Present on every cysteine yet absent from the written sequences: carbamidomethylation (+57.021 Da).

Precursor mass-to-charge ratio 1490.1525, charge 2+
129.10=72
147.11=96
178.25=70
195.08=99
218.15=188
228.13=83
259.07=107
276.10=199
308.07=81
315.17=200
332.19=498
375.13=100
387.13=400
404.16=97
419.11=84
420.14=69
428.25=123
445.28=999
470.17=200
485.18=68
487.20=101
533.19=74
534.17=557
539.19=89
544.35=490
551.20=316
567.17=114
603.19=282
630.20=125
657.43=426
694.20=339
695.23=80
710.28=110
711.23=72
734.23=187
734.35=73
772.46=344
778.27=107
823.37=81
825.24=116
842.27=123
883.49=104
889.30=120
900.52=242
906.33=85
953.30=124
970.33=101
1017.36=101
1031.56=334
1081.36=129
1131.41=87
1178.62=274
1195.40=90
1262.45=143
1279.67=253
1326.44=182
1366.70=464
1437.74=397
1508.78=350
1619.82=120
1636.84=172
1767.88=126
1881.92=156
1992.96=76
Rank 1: QM(+15.99)QM(+15.99)CMQQNMQAASTFMQDLVLNAK (prob. 0.99)
Mods: oxidation on M2 and oxidation on M4; Elemental formula: C120H199N35O41S6; Calculated mass: 2978.2887 Da; Mass error: +0.6 ppm; Matched intensity: 84%; Precursor neutral mass: 2978.290 Da; Stretches of unproven order: Q1-M2
Matched peaks:
129.10=72 <y1-H2O>
147.11=96 <y1>
178.25=70 <unassigned>
195.08=99 <unassigned>
218.15=188 <y2>
228.13=83 <int. LN>
259.07=107 <b2-NH3>
276.10=199 <b2>
308.07=81 <int. M(+15.99)C>
315.17=200 <y3-NH3>
332.19=498 <y3>
375.13=100 <int. MQD>
387.13=400 <b3-NH3>
404.16=97 <b3>
419.11=84 <unassigned>
420.14=69 <int. CMQ>
428.25=123 <y4-NH3>
445.28=999 <y4>
470.17=200 <unassigned>
485.18=68 <unassigned>
487.20=101 <b4-CH4SO>
533.19=74 <b4-H2O>
534.17=557 <b4-NH3>
539.19=89 <unassigned>
544.35=490 <y5>
551.20=316 <b4>
567.17=114 <int. QM(+15.99)CM>
603.19=282 <unassigned>
630.20=125 <unassigned>
657.43=426 <y6>
694.20=339 <b5-NH3>
695.23=80 <unassigned>
710.28=110 <unassigned>
711.23=72 <b5>
734.23=187 <unassigned>
734.35=73 <unassigned>
772.46=344 <y7>
778.27=107 <b6-CH4SO>
823.37=81 <unassigned>
825.24=116 <b6-NH3>
842.27=123 <b6>
883.49=104 <y8-NH3>
889.30=120 <unassigned>
900.52=242 <y8>
906.33=85 <b7-CH4SO>
953.30=124 <b7-NH3>
970.33=101 <b7>
1017.36=101 <unassigned>
1031.56=334 <y9>
1081.36=129 <b8-NH3>
1131.41=87 <unassigned>
1178.62=274 <y10>
1195.40=90 <b9-NH3>
1262.45=143 <unassigned>
1279.67=253 <y11>
1326.44=182 <b10-NH3>
1366.70=464 <y12>
1437.74=397 <y13>
1508.78=350 <y14>
1619.82=120 <y15-NH3>
1636.84=172 <y15>
1767.88=126 <y16>
1881.92=156 <y17>
1992.96=76 <y18-NH3>

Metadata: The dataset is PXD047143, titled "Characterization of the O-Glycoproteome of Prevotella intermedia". Taxon: Prevotella intermedia ATCC 25611 = DSM 20706. Recorded for this sample: strain: ATCC 25611. Peptides were produced with trypsin as the protease. Acquired on Orbitrap Fusion Lumos.